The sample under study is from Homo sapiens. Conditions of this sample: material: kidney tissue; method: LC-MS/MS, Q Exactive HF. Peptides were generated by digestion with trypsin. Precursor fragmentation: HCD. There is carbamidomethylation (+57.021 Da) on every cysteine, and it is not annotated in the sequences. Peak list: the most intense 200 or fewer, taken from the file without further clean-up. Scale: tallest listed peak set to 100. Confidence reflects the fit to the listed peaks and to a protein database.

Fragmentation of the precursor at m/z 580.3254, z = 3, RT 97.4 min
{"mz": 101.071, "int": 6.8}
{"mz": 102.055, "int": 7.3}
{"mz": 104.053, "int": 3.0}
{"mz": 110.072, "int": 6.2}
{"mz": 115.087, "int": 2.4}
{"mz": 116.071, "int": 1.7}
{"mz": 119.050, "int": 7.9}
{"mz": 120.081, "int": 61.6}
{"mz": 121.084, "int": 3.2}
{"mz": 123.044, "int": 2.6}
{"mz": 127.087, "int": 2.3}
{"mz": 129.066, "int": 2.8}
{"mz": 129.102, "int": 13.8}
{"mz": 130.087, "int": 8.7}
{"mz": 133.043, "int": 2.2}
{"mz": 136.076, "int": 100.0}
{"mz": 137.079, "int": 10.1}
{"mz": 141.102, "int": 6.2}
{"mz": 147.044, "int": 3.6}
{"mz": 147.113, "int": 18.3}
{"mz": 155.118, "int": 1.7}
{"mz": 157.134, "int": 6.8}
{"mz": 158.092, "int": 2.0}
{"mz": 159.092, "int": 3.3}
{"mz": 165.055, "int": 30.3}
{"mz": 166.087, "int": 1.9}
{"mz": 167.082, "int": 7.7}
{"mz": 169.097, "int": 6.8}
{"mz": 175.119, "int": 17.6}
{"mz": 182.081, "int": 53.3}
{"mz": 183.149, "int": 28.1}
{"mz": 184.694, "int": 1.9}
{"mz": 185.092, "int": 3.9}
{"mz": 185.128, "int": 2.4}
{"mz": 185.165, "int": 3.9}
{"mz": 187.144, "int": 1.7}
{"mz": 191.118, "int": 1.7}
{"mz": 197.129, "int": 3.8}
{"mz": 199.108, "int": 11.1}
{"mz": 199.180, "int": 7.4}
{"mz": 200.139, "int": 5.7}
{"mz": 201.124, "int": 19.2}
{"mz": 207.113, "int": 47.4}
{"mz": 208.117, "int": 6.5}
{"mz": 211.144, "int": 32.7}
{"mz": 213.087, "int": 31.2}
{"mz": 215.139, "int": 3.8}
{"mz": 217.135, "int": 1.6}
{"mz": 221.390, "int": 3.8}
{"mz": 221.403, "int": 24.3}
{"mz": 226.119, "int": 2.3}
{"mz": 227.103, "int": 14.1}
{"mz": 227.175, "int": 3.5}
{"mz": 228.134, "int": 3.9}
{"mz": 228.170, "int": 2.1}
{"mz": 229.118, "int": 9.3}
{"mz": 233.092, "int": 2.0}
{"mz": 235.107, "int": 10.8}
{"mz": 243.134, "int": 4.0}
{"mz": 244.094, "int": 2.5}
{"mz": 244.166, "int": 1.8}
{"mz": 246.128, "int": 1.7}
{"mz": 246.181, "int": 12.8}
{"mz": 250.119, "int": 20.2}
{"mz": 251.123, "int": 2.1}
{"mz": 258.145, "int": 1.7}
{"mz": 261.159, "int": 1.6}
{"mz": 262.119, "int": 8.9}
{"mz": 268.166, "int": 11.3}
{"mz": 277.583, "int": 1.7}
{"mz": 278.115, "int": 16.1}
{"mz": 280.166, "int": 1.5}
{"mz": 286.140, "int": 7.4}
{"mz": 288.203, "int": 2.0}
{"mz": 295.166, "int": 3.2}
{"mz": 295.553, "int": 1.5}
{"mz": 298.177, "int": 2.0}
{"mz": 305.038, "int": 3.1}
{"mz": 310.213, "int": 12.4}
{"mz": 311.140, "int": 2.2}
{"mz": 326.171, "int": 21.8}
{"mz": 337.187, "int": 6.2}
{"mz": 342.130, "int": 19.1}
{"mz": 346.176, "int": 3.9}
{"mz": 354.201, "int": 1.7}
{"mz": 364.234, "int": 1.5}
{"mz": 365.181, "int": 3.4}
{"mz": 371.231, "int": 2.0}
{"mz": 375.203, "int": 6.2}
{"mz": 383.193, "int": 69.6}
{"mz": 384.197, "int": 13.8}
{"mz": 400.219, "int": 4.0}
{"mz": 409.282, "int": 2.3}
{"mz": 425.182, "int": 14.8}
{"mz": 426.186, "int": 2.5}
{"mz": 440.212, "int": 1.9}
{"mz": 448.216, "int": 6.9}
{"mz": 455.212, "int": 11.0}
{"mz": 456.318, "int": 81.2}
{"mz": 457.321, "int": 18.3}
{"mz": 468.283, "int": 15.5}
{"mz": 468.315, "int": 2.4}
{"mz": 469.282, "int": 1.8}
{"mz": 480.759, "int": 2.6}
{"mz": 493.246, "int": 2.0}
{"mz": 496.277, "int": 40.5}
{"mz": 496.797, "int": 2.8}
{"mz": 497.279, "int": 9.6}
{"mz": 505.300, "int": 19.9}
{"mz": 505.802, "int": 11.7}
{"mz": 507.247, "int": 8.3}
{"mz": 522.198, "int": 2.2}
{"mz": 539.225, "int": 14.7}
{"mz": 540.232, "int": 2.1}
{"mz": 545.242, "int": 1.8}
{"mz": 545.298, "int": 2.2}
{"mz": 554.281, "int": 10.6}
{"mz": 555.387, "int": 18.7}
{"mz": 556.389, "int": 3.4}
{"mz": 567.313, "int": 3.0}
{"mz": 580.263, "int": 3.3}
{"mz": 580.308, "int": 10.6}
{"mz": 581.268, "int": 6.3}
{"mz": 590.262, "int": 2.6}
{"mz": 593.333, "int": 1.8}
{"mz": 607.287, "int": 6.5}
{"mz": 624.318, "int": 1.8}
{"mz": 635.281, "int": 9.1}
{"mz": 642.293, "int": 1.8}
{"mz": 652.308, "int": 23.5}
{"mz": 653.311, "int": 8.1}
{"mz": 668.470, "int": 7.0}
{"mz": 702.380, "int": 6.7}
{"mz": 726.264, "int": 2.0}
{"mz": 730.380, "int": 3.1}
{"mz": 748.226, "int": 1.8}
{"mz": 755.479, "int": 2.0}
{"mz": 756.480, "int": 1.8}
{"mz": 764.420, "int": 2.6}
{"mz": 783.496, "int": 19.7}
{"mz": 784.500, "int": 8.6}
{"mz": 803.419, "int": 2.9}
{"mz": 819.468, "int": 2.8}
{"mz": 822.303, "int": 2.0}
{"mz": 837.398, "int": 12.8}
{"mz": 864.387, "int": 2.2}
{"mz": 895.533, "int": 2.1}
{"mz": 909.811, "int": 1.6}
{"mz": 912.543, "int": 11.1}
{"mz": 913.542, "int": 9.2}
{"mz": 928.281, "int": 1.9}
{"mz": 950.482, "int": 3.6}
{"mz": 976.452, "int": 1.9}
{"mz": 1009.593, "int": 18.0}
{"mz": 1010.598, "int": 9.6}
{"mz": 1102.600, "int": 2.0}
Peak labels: 147.11 = y1 +K; 246.18 = y2 +V; 456.32 = y4 +PL; 555.39 = y5 +V; 668.47 = y6 +L; 783.50 = y7 +D; 912.54 = y8 +E; 1009.59 = y9 +P; 505.30 = y9²⁺; 235.11 = b2 +AY; 730.38 = b7; 129.10 = y1-H2O; 130.09 = y1-NH3; 228.17 = y2-H2O; 207.11 = a2; 702.38 = a7; 268.17 = int. PLG; 286.14 = int. LGD; 310.21 = int. LVP; 326.17 = int. DIP; 342.13 = int. PED; 383.19 = int. PLGD; 409.28 = int. VPLV; 455.21 = int. DIPE; 496.28 = int. PLGDI; 554.28 = int. PEDLV; 593.33 = int. PLGDIP; 102.06 = Imm-E; 136.08 = Imm-Y; 137.08 = Imm-Y+i; 208.12 = a2+i; 384.20 = int. PLGD+i; 457.32 = y4+i; 497.28 = int. PLGDI+i; 505.80 = y9²⁺+i; 556.39 = y5+i; 784.50 = y7+i; 913.54 = y8+i; 1010.60 = y9+i
Interpretation: AYPLGDIPEDLVPLVK (confidence 99%)
Mods: none; Molecular formula: C82H131N17O24; Monoisotopic mass: 1737.9553 Da; Mass error: -0.5 ppm; Bond coverage: 9 of 15; Species: Homo sapiens